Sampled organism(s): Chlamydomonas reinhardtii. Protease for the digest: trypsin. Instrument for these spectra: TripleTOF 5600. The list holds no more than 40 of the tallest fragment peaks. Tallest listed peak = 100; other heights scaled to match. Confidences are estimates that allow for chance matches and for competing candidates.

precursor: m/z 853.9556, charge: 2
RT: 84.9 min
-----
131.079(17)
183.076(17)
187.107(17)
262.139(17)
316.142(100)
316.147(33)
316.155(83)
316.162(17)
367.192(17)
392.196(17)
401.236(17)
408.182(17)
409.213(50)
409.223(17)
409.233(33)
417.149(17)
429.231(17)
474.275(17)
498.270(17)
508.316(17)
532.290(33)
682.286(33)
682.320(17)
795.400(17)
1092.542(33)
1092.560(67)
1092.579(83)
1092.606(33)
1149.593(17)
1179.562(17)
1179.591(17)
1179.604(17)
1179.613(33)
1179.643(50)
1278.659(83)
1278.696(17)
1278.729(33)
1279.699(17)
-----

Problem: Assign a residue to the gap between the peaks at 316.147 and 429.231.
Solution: The two peaks differ by 113.084; this matches leucine or isoleucine (L/I), residue mass 113.084.

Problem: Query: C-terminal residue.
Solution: Arginine, written R.

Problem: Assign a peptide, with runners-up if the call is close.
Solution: SDIIVSPSILSADFSR
Confidence: firm, 99%
Not ruled out: nothing close

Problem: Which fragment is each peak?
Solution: 316.15: b3 | 392.20: y3-NH3 | 409.22: y3 | 429.23: b4 | 498.27: y9++ | 682.32: y6 | 795.40: y7 | 1092.56: y10 | 1179.60: y11 | 1278.66: y12

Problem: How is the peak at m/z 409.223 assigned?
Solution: m/z 409.223, ion y3, the last 3 residues (FSR), charge 1+.

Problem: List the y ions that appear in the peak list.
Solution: y3, y6, y7, y9, y10, y11 and y12.

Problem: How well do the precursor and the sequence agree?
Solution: The calculated value is m/z 853.9516, and the resulting error is +4.7 ppm.

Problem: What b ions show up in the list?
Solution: b3 and b4.